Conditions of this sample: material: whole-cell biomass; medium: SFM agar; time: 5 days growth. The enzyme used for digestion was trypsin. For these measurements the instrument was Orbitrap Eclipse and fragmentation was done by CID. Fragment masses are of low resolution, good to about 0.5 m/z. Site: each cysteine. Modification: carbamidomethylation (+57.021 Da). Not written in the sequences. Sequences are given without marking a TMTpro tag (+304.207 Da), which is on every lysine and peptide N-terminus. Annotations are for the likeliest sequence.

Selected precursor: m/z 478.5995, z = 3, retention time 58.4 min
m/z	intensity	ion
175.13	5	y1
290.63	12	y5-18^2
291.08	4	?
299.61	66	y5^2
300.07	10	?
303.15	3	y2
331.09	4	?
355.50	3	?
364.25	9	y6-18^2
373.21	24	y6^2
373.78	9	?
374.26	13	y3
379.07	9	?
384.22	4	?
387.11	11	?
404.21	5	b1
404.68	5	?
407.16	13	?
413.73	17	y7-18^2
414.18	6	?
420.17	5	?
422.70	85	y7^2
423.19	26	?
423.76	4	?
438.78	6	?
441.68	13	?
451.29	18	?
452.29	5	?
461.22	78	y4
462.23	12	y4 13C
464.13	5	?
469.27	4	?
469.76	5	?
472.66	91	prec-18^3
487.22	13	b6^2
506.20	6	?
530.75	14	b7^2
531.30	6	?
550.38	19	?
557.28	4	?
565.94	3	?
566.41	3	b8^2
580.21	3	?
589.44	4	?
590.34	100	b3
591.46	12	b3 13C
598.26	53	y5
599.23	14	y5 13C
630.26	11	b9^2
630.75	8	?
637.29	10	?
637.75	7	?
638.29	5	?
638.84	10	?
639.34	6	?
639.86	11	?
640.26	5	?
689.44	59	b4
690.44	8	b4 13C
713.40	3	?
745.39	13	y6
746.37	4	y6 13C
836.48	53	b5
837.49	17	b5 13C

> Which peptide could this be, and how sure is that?
  VADVFHSAQR (confidence 0.99)

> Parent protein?
Putative transcriptional regulatory protein (KY5_0843, A0A291Q292), residues 133 to 142.

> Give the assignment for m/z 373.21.
For m/z 373.21, the assignment is y6^2: the last 6 residues (FHSAQR), charge 2+.

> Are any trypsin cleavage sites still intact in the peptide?
Missed cleavages: none.